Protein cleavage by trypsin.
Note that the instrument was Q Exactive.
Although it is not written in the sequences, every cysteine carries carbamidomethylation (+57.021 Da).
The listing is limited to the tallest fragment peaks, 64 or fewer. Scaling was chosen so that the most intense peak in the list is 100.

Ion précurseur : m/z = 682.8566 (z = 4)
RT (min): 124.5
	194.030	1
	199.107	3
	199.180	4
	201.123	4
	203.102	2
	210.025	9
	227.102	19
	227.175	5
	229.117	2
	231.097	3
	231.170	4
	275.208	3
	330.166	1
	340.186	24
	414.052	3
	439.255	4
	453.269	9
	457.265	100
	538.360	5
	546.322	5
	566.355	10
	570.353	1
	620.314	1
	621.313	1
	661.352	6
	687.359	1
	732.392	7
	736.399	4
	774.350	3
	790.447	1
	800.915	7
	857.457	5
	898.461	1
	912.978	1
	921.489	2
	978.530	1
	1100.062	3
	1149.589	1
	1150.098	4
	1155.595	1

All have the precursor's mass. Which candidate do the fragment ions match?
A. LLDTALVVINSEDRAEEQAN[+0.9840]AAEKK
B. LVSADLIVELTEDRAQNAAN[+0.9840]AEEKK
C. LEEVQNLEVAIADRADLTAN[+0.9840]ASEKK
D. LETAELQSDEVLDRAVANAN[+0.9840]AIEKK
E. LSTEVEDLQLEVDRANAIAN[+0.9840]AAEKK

E - LSTEVEDLQLEVDRANAIAN[+0.9840]AAEKK.

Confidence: high
Annotated peaks:
- b2, 201.123
- y2, 275.208
- y5, 546.322
- y6, 661.352
- y7, 732.392
- y14²⁺, 736.399
- b7, 774.350
- y15²⁺, 800.915
- y16²⁺, 857.457
- y17-NH3²⁺, 912.978
- y17²⁺, 921.489
- y20²⁺, 1100.062
- y21²⁺, 1149.589